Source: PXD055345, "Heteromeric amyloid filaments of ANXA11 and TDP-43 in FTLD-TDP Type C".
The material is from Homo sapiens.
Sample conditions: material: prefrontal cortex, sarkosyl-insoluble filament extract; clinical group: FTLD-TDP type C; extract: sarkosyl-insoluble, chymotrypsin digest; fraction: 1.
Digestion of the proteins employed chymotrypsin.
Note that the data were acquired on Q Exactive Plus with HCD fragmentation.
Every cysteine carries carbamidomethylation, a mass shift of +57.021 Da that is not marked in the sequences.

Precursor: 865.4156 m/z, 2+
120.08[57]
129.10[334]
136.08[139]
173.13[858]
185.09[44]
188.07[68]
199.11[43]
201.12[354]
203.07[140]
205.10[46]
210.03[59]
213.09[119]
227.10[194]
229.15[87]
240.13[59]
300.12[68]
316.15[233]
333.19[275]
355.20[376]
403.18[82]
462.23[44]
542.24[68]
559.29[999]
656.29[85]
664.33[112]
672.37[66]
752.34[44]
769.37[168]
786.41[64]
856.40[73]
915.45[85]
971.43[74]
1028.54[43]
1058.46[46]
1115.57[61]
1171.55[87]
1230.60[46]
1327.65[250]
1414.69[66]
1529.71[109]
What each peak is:
205.10 y1 +W
333.19 y2 +K
462.23 y3 +E
559.29 y4 +P
672.37 y5 +I
786.41 y6 +N
915.45 y7 +E
1028.54 y8 +L
1115.57 y9 +S
1230.60 y10 +D
1327.65 y11 +P
664.33 y11++
1414.69 y12 +S
1529.71 y13 +D
201.12 b2 +SI
316.15 b3 +D
403.18 b4 +S
1058.46 b10
1171.55 b11 +I
173.13 a2
856.40 prec-H2O++
185.09 int. SP
199.11 int. PE-CO
203.07 int. DS
213.09 int. PD
227.10 int. PE
300.12 int. DSP
355.20 int. PEK
542.24 int. PDSLE
656.29 int. PDSLEN
Interpretation: SIDSPDSLENIPEKW [99%]
Formula: C76H116N18O28
Theoretical neutral mass: 1728.8206 Da
Precursor error: -2.3 ppm
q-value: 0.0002
Precursor neutral mass: 1728.817 Da
Residues whose order the peaks leave open: S1-I2